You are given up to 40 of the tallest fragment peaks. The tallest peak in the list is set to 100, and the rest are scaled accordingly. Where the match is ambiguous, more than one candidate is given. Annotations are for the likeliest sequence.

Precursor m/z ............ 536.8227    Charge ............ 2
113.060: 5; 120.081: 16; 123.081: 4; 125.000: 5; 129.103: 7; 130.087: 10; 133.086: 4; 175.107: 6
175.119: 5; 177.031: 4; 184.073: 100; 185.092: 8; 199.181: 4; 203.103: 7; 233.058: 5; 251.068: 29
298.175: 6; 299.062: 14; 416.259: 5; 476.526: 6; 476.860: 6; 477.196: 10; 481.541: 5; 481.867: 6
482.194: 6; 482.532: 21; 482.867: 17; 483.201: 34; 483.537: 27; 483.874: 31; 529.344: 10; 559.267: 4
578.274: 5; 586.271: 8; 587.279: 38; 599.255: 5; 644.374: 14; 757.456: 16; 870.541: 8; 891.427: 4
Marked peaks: 175.107 (a2+); 175.119 (y1+); 185.092 (b2-H2O+); 203.103 (b2+); 298.175 (b3-H2O+); 416.259 (y4+); 529.344 (y5+); 644.374 (y6+); 757.456 (y7+); 870.541 (y8+)
Interpretation: TTLLDLLAGR [0.99]
Chemical formula: C47H85N13O15
Error: +1.9 ppm
Intensity explained: 16%
Order taken from the database: L7-G9

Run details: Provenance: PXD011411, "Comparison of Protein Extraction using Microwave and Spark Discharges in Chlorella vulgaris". The sample was prepared from Chlorella vulgaris. Sample details: material: whole cells; treatment: spark discharge; extract: pellet; time: directly processed. enzyme=trypsin. Fragmentation: HCD; instrument: Q Exactive.